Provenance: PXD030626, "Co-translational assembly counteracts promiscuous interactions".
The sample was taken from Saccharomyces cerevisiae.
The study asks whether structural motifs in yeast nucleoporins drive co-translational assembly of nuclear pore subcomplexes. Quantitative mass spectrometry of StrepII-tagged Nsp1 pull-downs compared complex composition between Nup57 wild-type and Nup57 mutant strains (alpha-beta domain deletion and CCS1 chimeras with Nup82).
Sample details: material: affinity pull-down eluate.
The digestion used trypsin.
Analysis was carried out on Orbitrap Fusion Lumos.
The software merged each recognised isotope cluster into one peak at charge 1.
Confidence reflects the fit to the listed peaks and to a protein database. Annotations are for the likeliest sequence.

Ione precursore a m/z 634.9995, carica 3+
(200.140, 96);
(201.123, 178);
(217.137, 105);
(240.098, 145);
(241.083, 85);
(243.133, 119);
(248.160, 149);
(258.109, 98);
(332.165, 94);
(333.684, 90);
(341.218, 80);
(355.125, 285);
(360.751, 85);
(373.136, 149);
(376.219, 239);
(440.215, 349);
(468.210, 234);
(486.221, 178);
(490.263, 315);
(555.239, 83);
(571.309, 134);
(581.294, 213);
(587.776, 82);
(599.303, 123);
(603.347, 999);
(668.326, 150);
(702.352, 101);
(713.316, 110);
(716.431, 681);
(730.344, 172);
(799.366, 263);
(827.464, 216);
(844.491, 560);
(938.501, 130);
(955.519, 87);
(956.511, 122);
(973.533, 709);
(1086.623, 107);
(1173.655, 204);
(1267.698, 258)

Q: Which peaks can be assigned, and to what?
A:
mz,ion
201.123,int SI
240.098,int EQ-H2O
241.083,b2-H2O
243.133,int IE
248.160,y2
258.109,int EQ
332.165,int LMS
341.218,int NIL
355.125,b3-H2O
373.136,b3
376.219,y4
468.210,b4-H2O
486.221,b4
490.263,y5
571.309,a5
581.294,b5-H2O
599.303,b5
603.347,y6
702.352,a6
713.316,b6-NH3
716.431,y7
730.344,b6
799.366,b7-H2O
827.464,y8-NH3
844.491,y8
955.519,y9-H2O
956.511,y9-NH3
973.533,y9
1086.623,y10
1173.655,y11

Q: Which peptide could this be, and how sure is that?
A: EENILMSIEQLLNGATK (99%)

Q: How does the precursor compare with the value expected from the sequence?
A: Calculated m/z 634.9996 implies an error of -0.1 ppm.

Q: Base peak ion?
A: It is y6 at m/z 603.347: the last 6 residues (LNGATK), charge 1+.

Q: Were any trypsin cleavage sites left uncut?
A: Missed sites: 0.

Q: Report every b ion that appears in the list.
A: b3, b4, b5 and b6.